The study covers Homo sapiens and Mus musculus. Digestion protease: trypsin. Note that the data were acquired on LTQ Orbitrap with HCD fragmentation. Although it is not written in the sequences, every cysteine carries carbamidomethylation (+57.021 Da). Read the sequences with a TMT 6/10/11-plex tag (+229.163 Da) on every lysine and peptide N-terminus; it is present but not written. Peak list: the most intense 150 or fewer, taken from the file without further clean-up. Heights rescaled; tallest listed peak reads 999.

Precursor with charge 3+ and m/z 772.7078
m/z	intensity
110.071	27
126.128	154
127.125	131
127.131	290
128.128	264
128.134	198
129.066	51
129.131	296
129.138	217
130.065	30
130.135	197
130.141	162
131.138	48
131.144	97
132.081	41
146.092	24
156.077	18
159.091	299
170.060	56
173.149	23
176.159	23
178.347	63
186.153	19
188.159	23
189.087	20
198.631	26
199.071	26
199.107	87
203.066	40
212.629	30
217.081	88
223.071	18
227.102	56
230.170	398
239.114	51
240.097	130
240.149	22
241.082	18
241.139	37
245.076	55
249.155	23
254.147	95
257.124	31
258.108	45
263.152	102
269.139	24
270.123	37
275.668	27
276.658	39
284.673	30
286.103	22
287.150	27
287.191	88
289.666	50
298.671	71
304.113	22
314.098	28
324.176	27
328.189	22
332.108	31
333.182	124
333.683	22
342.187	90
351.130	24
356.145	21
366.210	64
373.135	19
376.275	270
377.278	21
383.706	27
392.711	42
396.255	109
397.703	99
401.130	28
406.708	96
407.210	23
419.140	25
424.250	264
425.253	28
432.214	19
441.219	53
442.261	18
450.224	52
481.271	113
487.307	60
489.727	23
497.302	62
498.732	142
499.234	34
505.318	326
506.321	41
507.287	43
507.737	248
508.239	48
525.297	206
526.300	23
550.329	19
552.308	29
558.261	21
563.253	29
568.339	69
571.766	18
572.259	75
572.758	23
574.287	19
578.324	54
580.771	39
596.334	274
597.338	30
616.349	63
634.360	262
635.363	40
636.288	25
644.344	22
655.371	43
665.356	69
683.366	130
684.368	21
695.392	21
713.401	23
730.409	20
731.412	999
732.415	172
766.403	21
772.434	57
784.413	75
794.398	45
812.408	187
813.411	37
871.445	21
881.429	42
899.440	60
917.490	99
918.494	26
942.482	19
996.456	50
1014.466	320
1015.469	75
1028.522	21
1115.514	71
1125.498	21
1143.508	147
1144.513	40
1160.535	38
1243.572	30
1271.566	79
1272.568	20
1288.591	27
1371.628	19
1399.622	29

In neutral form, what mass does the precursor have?
By the relation M = (m/z − 1.00728) × 3, M is 2315.102 Da.

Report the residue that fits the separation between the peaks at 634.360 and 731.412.
The distance between the peaks is 97.052, which fits the residue mass of proline (P), 97.053.

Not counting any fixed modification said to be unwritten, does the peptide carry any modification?
No.

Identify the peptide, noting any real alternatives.
GHTASESDEQQWPEEK
Confidence: 99%

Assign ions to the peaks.
376.28 (y1), 505.32 (y2), 634.36 (y3), 731.41 (y4), 366.21 (y4++), 917.49 (y5), 287.19 (b1), 424.25 (b2), 212.63 (b2++), 525.30 (b3), 263.15 (b3++), 596.33 (b4), 298.67 (b4++), 683.37 (b5), 342.19 (b5++), 812.41 (b6), 406.71 (b6++), 899.44 (b7), 450.22 (b7++), 1014.47 (b8), 507.74 (b8++), 1143.51 (b9), 572.26 (b9++), 1271.57 (b10), 636.29 (b10++), 1399.62 (b11), 487.31 (y2-H2O), 616.35 (y3-H2O), 713.40 (y4-H2O), 1028.52 (y6-NH3), 507.29 (b3-H2O), 254.15 (b3-H2O++), 578.32 (b4-H2O), 289.67 (b4-H2O++), 665.36 (b5-H2O), 333.18 (b5-H2O++), 794.40 (b6-H2O), 397.70 (b6-H2O++), 881.43 (b7-H2O), 441.22 (b7-H2O++), 996.46 (b8-H2O), 498.73 (b8-H2O++), 1125.50 (b9-H2O), 563.25 (b9-H2O++), 396.26 (a2), 497.30 (a3), 568.34 (a4), 655.37 (a5), 784.41 (a6), 871.45 (a7), 1115.51 (a9), 1243.57 (a10), 1371.63 (a11), 189.09 (internal SE-CO), 199.07 (internal SE-H2O), 199.11 (internal PE-CO), 203.07 (internal SD), 217.08 (internal SE), 227.10 (internal PE), 239.11 (internal HT), 240.10 (internal EQ-H2O), 245.08 (internal DE), 257.12 (internal QQ), 258.11 (internal EQ), 286.10 (internal SES-H2O), 304.11 (internal SES), 314.10 (internal ESD-H2O), 332.11 (internal ESD), 356.15 (internal PEE), 373.14 (internal DEQ), 419.14 (internal SESD), 110.07 (immonium H), 159.09 (immonium W), 230.17 (intact tag), 126.13 (tag reporter), 127.13 (tag reporter), 127.13 (tag reporter), 128.13 (tag reporter), 128.13 (tag reporter), 129.13 (tag reporter), 129.14 (tag reporter), 130.14 (tag reporter), 130.14 (tag reporter), 131.14 (tag reporter), 131.14 (tag reporter), 333.68 (b5-H2O++ iso1), 377.28 (y1 iso1), 407.21 (b6++ iso1), 425.25 (b2 iso1), 499.23 (b8-H2O++ iso1), 506.32 (y2 iso1), 508.24 (b8++ iso1), 526.30 (b3 iso1), 572.76 (b9++ iso1), 597.34 (b4 iso1), 635.36 (y3 iso1), 684.37 (b5 iso1), 732.42 (y4 iso1), 813.41 (b6 iso1), 918.49 (y5 iso1), 1015.47 (b8 iso1), 1144.51 (b9 iso1), 1272.57 (b10 iso1)

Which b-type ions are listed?
b1, b2, b3, b4, b5, b6, b7, b8, b9, b10 and b11.

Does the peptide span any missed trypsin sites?
No missed cleavages.

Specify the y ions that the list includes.
y1, y2, y3, y4 and y5.